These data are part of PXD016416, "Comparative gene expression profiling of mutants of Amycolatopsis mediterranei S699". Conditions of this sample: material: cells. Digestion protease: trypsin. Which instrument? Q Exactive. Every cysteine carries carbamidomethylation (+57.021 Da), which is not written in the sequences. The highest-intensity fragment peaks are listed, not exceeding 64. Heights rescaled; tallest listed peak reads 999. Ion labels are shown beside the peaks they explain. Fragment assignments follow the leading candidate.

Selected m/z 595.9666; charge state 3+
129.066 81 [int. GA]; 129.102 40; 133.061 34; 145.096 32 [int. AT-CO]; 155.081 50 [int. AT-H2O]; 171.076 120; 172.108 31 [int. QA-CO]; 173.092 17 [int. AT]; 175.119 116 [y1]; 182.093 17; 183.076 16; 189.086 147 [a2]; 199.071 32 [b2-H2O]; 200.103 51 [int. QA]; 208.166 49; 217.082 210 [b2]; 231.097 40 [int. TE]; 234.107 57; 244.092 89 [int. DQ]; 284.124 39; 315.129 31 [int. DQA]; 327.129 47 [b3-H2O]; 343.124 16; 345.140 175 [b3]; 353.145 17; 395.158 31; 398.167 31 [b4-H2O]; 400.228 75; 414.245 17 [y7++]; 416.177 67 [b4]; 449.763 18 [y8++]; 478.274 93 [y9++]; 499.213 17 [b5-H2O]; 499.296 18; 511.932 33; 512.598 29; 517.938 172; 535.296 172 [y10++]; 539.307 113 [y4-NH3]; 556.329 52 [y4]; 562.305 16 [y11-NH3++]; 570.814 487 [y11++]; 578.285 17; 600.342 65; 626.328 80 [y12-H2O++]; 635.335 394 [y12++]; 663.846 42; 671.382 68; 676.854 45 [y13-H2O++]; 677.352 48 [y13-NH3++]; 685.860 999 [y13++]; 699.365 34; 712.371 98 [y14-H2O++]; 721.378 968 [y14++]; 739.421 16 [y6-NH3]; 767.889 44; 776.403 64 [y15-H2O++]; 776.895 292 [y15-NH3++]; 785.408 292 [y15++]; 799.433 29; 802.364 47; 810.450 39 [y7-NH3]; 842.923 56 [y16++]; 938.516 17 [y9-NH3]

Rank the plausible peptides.
TDQATEANGAATVPQRR
Confidence: secure, 99%